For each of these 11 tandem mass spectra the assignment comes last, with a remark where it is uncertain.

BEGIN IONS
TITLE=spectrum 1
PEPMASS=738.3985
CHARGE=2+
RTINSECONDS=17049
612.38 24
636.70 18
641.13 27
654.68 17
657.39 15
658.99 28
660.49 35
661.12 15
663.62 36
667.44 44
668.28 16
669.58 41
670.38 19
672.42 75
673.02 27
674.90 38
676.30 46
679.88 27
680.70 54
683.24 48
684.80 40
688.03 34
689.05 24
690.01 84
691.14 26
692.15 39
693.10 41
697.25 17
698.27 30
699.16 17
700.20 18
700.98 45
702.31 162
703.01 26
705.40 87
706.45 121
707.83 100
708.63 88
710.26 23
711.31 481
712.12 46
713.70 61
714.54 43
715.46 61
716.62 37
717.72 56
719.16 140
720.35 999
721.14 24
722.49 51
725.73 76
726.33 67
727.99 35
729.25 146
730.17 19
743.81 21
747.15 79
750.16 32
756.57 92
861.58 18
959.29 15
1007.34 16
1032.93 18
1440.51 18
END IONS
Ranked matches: unidentified
Precursor neutral mass: 1474.782 Da

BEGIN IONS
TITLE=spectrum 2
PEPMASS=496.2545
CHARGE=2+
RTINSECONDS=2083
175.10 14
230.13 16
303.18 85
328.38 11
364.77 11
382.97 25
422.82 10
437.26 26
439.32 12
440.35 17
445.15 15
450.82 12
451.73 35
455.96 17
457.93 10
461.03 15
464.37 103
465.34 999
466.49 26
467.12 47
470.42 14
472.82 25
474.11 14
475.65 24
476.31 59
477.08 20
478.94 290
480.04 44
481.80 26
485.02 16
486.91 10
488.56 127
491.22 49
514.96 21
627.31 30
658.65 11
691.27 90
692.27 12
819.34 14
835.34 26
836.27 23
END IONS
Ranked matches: none found
Precursor neutral mass: 990.494 Da

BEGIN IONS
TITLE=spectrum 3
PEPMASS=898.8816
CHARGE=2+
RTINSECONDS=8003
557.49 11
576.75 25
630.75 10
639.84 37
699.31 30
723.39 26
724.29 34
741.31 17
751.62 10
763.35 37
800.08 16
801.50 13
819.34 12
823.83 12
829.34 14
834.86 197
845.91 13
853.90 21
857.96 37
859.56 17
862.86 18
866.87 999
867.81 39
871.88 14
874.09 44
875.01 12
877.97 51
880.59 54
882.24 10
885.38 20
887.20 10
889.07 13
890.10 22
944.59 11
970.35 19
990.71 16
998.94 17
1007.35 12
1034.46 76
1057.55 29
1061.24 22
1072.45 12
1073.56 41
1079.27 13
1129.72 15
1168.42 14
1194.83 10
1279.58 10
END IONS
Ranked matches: no peptide assigned
Precursor neutral mass: 1795.749 Da

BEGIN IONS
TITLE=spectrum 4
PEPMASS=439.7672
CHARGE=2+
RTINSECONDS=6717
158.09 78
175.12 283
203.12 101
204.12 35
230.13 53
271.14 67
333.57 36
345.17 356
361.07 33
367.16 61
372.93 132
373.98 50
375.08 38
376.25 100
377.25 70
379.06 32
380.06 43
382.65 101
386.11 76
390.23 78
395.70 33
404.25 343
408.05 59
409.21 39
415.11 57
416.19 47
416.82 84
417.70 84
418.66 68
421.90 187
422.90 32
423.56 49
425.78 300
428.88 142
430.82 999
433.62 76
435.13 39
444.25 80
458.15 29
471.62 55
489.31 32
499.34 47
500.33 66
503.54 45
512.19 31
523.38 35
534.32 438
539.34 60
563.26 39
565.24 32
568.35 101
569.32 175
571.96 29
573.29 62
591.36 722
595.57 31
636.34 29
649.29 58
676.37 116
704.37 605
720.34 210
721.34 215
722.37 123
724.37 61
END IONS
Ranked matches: not identified
Precursor neutral mass: 877.520 Da

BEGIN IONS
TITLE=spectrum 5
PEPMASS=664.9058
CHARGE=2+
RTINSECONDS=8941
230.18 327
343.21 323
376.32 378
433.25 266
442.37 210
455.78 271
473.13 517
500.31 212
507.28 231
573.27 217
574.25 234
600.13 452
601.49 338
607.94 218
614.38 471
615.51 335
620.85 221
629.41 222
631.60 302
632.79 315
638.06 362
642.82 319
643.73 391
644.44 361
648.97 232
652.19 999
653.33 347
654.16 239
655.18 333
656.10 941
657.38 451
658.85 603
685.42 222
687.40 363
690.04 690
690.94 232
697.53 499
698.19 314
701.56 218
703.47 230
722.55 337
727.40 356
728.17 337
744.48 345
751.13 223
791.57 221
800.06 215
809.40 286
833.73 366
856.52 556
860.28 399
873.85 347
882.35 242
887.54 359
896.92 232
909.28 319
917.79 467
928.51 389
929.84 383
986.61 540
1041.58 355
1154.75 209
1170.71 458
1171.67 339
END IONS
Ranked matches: not identified
Precursor neutral mass: 1327.797 Da

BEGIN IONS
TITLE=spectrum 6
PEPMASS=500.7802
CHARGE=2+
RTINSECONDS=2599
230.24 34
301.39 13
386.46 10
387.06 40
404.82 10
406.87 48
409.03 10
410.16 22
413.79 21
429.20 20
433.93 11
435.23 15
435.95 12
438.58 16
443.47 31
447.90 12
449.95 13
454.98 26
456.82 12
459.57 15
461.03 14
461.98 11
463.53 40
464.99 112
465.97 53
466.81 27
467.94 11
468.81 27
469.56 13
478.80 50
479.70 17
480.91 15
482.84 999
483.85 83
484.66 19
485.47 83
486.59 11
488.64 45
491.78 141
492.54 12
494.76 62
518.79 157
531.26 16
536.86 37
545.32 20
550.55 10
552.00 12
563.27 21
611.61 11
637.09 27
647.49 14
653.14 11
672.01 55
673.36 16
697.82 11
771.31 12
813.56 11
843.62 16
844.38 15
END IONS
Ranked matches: no peptide assigned
Precursor neutral mass: 999.546 Da

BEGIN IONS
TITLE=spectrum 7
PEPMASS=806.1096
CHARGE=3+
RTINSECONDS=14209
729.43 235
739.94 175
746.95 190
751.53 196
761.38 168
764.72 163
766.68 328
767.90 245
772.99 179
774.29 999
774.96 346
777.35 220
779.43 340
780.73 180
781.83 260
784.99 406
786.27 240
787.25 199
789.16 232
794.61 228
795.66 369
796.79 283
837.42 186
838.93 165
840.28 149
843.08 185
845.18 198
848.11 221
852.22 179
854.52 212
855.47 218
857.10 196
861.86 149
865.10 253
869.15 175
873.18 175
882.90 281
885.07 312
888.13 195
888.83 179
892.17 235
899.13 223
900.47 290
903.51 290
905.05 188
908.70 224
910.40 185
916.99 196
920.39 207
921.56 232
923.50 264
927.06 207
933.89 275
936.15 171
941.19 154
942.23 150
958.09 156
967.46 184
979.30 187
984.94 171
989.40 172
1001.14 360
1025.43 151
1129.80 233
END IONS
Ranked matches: unassigned
Precursor neutral mass: 2415.307 Da

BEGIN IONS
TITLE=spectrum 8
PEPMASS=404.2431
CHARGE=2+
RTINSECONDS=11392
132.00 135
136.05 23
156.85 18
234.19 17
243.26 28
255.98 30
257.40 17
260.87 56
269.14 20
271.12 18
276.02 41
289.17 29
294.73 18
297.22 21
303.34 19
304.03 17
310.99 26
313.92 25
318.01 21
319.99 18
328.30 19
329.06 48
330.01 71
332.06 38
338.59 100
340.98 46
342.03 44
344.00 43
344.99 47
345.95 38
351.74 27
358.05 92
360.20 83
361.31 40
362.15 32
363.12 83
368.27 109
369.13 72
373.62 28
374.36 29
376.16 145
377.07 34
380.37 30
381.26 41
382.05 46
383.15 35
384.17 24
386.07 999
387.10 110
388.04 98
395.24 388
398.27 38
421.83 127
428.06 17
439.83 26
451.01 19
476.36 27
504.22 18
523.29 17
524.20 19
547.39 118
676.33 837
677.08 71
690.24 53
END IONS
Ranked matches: not identified
Precursor neutral mass: 806.472 Da

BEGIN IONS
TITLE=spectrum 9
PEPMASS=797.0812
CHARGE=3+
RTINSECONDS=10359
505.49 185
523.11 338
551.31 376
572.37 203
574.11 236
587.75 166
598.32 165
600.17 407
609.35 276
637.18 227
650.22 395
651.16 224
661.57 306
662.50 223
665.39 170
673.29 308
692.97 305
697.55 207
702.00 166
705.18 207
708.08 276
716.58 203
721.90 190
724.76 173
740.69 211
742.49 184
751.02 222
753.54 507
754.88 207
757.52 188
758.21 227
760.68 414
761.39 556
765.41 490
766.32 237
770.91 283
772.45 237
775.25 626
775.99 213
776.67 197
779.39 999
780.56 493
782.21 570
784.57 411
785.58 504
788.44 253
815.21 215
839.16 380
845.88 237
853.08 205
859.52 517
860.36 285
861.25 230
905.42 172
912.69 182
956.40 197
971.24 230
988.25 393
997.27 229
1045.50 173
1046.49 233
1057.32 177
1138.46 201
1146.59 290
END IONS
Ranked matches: not identified
Precursor neutral mass: 2388.222 Da

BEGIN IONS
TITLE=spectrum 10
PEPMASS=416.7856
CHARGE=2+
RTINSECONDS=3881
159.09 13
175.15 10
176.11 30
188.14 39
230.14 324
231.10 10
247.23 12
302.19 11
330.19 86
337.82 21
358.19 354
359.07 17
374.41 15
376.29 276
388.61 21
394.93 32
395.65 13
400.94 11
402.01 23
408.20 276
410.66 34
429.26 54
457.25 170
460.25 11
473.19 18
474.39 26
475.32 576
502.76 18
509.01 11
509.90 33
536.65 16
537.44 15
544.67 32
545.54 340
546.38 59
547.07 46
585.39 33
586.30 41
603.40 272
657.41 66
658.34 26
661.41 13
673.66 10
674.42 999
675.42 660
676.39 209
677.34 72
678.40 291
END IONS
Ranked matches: unidentified
Precursor neutral mass: 831.557 Da

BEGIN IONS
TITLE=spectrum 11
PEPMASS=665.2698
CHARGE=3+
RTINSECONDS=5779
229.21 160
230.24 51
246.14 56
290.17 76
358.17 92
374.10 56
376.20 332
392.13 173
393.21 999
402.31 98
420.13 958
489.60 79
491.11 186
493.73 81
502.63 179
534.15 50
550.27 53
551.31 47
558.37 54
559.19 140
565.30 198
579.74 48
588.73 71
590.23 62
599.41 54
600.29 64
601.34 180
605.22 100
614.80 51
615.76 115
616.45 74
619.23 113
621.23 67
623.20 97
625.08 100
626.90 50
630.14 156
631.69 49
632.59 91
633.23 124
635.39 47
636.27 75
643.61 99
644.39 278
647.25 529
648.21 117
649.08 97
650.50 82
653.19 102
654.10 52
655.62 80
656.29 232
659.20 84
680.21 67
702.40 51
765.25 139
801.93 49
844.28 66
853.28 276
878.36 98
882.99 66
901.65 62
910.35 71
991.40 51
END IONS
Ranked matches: unknown
Precursor neutral mass: 1992.788 Da

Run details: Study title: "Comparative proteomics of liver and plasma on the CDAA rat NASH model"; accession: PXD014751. organism=Rattus norvegicus. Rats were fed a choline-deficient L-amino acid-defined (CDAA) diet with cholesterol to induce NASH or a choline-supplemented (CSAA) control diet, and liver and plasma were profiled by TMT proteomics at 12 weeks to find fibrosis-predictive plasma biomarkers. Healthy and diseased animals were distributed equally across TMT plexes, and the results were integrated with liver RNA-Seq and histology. Sample details: strain: Han Wistar (RjHan:WI); time: 12 weeks on diet; diet: CDAA and CSAA animals mixed in one TMT plex. Enzyme: trypsin. Spectra from Orbitrap Fusion Lumos, fragmentation method CID. Fragment masses are of low resolution, good to about 0.5 m/z.